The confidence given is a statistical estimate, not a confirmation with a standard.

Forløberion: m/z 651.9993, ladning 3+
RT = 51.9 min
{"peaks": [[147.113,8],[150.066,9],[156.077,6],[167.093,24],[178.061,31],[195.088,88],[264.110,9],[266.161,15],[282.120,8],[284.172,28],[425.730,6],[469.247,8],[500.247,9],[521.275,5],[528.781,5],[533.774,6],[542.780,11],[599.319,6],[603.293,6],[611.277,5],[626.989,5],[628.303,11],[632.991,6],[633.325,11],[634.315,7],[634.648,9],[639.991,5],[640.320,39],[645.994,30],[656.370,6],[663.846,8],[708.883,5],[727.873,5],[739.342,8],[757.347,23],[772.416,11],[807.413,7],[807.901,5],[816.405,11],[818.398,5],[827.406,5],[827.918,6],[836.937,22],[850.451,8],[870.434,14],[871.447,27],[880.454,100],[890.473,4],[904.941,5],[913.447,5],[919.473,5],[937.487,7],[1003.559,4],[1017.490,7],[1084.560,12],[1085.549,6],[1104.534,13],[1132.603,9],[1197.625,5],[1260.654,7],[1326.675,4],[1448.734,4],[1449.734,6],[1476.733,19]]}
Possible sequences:
* GHSEGRLLSFLEQSEHK (0.99)
Mods: none
Monoisotopic mass: 1952.9704 Da
Precursor mass error: +2.9 ppm
Bonds covered: 12 of 16
Order not shown by the fragments: G5-L8, S14-E15
Assignments: 880.454 is y15++, 195.088 is b2, 645.994 is precursor-H2O+++, 284.172 is y2, 871.447 is y15-H2O++, 167.093 is a2, 757.347 is y6, 836.937 is y14++, 266.161 is y2-H2O, 870.434 is y7, 1104.534 is y9, 1084.560 is b10, 772.416 is y13++, 628.303 is y5, 633.325 is y16+++ iso1, 542.780 is b10++, 500.247 is y4, 264.110 is b3-H2O, 663.846 is b12++, 282.120 is b3, 147.113 is y1, 739.342 is y6-H2O, 850.451 is b8, 469.247 is b9++, 937.487 is b9, 533.774 is b10-H2O++, 599.319 is b11++, 632.991 is y16+++, 425.730 is b8++, 919.473 is b9-H2O, 611.277 is y5-NH3, 727.873 is b13++, 827.406 is b15-NH3++, 1326.675 is b12

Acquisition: The sample is from Homo sapiens. The study identifies SUMO-2 target proteins whose SUMOylation changes under replication stress in human cells. U2OS cells expressing His10-SUMO-2 were treated with hydroxyurea for 0, 2 or 24 hours, with parental U2OS cells as purification control, in five biological replicates; a site-specific approach mapped SUMO-2 acceptor lysines. Conditions of this sample: strain: U2OS; treatment: hydroxyurea; time: 24 h; extract: His10-SUMO-2 conjugate purification (denaturing). Proteolysis: trypsin. Which fragmentation method? HCD.